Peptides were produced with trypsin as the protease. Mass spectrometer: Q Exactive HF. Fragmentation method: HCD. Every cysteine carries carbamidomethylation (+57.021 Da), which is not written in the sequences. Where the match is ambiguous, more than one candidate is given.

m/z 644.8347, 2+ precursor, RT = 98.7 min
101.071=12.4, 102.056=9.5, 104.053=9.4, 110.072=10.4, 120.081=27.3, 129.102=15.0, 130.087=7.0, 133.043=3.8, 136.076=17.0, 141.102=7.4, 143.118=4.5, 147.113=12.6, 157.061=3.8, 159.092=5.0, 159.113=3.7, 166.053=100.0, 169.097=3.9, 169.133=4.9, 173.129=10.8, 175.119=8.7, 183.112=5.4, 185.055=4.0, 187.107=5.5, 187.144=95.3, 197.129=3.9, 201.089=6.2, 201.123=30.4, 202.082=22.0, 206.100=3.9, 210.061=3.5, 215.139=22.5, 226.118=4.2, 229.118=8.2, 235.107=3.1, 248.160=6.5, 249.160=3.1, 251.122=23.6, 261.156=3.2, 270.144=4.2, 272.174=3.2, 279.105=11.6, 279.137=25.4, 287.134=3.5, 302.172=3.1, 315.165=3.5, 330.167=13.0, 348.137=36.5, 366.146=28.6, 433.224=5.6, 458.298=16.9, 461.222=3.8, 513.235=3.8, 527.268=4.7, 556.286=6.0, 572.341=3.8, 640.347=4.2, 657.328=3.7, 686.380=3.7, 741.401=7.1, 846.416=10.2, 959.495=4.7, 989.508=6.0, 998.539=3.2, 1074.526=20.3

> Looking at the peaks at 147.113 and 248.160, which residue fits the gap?
That is a gap of 101.047, so it matches threonine (T) (residue mass 101.048).

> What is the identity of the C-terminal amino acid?
Lysine, i.e. K.

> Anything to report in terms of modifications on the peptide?
Negative.

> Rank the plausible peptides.
* TIDLCNNPLTK	0.99

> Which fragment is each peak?
129.102 = y1-H2O, 130.087 = y1-NH3, 133.043 = imm. C(cam), 147.113 = y1, 187.144 = a2, 197.129 = b2-H2O, 215.139 = b2, 248.160 = y2, 302.172 = a3, 330.167 = b3, 458.298 = y4, 572.341 = y5, 686.380 = y6, 846.416 = y7, 959.495 = y8, 1074.526 = y9

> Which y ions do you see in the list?
y1, y2, y4, y5, y6, y7, y8 and y9.

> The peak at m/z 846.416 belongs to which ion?
The ion observed at m/z 846.416 is y7. It represents the last 7 residues (CNNPLTK), charge 1+.